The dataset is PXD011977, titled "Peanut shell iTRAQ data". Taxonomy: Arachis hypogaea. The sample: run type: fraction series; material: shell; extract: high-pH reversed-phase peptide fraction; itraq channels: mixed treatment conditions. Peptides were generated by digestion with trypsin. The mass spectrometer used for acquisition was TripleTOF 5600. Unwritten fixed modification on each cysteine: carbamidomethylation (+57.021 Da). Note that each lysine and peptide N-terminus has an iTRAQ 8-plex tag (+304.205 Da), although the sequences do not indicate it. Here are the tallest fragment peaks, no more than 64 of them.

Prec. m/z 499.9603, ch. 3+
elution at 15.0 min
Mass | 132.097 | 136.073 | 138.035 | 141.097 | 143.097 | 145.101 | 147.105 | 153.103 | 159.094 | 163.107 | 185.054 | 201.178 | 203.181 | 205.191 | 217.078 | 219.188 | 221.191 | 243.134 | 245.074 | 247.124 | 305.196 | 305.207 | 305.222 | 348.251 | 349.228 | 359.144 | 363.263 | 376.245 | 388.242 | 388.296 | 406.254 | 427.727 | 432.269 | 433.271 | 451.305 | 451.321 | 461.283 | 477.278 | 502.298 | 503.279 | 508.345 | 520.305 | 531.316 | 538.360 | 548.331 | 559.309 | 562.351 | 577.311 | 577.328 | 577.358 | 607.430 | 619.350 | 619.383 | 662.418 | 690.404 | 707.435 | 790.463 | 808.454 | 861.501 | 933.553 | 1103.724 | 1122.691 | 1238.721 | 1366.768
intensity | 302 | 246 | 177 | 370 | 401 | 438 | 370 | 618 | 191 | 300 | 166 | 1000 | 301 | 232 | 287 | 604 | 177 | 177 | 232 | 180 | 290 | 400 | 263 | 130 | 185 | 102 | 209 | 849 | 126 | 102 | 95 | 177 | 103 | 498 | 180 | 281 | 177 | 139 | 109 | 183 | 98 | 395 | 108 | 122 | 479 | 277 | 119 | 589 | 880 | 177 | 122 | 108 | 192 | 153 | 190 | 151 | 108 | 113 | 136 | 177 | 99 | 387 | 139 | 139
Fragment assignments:
- y2-H2O, 243.134
- a1, 348.251
- b1, 376.245
- b2, 433.271
- y5++, 461.283
- b3-H2O, 502.298
- b3, 520.305
- b4-H2O, 559.309
- b4, 577.328
- b7++, 619.383
- a5, 662.418
- b5, 690.404
- y4-H2O, 790.463
- b6, 1122.691
- b8, 1366.768
Rank 1: AGSGLKDEL
Conf.: almost certain
Could also be: n/a
Modified residues: only the fixed ones
Elemental formula: C51[13C]14H112N16[15N]2O21
Error: -4.6 ppm
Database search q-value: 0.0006
Measured neutral mass: 1496.859 Da